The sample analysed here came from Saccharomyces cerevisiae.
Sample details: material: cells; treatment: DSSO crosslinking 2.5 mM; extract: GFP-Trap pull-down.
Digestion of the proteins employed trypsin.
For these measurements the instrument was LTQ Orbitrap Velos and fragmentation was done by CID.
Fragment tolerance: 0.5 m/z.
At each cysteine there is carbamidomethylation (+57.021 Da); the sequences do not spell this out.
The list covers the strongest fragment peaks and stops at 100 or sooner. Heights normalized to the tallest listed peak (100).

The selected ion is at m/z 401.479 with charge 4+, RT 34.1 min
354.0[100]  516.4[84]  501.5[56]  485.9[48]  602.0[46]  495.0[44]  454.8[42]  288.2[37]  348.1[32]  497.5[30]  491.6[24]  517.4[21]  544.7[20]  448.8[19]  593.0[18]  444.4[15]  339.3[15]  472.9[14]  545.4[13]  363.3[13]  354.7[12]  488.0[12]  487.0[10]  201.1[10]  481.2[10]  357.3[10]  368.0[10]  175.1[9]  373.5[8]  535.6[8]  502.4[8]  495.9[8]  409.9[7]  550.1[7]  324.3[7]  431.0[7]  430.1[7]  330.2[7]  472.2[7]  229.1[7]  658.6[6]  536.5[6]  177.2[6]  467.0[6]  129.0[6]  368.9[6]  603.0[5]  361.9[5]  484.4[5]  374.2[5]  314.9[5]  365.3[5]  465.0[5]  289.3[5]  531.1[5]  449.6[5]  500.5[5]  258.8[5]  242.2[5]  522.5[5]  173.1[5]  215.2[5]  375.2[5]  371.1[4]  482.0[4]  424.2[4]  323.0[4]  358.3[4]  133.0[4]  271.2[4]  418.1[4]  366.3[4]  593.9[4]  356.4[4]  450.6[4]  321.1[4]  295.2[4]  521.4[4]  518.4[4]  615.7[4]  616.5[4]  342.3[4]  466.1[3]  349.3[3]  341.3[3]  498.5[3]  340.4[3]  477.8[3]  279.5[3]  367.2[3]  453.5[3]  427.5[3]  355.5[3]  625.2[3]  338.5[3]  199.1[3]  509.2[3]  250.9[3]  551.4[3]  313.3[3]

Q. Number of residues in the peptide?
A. A total of 13 residues.

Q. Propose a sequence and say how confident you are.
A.
  LKIEEHHTVDIIR, probability 99%

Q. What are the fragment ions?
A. 175.1 y1 | 288.2 y2 | 201.1 y3(2+) | 516.4 y4 | 454.8 y11(3+) | 497.5 y12(3+) | 242.2 b2 | 444.4 b7(2+) | 495.0 b8(2+) | 544.7 b9(2+) | 363.3 b9(3+) | 602.0 b10(2+) | 485.9 b8-H2O(2+) | 593.0 b10-H2O(2+) | 517.4 y4 iso1

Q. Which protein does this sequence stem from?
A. Trafficking protein particle complex subunit 33 (TRS33, Q99394), residues 88 to 100.